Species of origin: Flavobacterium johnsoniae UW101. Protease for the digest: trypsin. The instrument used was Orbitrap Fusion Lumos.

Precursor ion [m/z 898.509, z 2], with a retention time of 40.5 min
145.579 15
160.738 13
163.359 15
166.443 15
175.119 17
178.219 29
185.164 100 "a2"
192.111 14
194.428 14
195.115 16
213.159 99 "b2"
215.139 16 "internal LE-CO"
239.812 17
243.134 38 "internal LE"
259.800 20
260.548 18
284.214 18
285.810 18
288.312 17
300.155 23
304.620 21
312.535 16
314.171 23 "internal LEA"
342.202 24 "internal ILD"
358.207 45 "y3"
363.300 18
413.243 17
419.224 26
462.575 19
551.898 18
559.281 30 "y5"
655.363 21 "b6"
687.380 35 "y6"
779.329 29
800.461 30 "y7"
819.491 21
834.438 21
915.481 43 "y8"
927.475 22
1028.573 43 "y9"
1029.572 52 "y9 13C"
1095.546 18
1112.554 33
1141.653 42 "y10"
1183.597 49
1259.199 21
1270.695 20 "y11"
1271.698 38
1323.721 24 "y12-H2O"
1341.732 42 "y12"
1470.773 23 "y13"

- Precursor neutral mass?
  With 1.00728 as the proton mass, (m/z − 1.00728) × 2 = 1795.003 Da.

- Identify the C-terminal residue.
  The residue is lysine (K).

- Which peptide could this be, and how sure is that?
  VLLEAEILDLKSNPNK (very high)